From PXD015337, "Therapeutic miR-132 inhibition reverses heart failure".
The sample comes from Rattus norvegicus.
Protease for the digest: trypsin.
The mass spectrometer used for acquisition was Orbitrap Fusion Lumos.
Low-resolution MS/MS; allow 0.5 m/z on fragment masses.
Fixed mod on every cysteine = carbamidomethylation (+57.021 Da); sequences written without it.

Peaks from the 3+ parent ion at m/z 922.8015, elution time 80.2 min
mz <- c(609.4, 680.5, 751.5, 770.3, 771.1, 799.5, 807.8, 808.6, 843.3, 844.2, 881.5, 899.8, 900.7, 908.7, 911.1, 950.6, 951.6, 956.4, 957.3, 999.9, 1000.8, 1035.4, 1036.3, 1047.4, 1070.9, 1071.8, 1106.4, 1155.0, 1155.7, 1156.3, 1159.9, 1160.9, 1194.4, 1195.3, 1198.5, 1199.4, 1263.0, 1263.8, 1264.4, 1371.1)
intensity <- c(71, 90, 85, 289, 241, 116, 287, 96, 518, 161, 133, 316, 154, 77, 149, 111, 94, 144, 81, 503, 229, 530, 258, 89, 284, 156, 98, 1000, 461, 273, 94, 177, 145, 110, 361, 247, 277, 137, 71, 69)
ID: ELESPAAASLLAPMDLGEEPLEKAER, probability 90%
Theoretical neutral mass: 2765.3793 Da
Error: +1.2 ppm
Bonds covered: 11 of 25
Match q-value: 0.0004
Residues whose order the peaks leave open: E1-L2, P13-R26
Ions assigned: 609.4: b6-H2O, 751.5: b8-H2O, 770.3: y22 3+, 807.8: y14 2+, 843.3: y15 2+, 899.8: y16 2+, 956.4: y17 2+, 999.9: y18 2+, 1035.4: y19 2+, 1070.9: y20 2+, 1106.4: y21 2+, 1155.0: y22 2+, 1198.5: y23 2+, 1263.0: y24 2+